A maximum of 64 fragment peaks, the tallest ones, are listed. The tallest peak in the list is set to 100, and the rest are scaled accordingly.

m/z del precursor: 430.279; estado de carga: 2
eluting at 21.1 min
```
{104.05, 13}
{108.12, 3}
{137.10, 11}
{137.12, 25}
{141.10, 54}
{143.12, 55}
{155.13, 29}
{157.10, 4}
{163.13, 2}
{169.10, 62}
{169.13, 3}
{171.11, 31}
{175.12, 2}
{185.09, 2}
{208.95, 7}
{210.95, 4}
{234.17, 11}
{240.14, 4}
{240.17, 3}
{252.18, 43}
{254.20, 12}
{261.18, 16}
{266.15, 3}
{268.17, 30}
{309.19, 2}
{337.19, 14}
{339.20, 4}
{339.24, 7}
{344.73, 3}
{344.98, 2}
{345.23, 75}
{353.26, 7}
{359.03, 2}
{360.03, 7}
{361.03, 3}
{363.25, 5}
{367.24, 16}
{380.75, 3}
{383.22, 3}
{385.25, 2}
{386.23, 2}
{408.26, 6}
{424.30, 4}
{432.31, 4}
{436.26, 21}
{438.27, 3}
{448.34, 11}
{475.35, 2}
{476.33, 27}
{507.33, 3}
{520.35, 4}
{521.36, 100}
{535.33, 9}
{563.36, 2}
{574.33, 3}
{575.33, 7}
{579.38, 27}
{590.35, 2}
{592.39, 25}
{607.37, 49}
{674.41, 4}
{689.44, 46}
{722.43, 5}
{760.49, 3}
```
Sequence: VAPAPAVVK[Label:13C(6)15N(2)] (prob. 99%)
Mods: a heavy SILAC label on K9
Formula: C34[13C]6H70N8[15N]2O10
Explained intensity: 69%
Bonds covered: 8 of 8
Protein: Large ribosomal subunit protein eL8 (RPL7A, P62424)
Residues: 12-20
Species: Homo sapiens
Observed mass: 858.543 Da
Residues whose order the peaks leave open: none
Peak labels: {"y1-H2O": 137.12, "internal AP-CO": 141.10, "a2": 143.12, "y1": 155.13, "internal AP": 169.10, "b2": 171.11, "internal APA": 240.14, "a3": 240.17, "y2": 254.20, "y5^2": 261.18, "internal PAP": 266.15, "b3": 268.17, "internal APAP": 337.19, "b4": 339.20, "y7^2": 345.23, "y3": 353.26, "internal PAVV": 367.24, "y8^2": 380.75, "a5": 408.26, "y4": 424.30, "b5": 436.26, "y5": 521.36, "internal PAPAVV": 535.33, "y6": 592.39, "y7": 689.44, "y8": 760.49}

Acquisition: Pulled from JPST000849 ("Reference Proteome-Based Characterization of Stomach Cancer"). The sample under study is from Homo sapiens. Peptides were produced with trypsin as the protease. Instrument and fragmentation method: Q Exactive, HCD.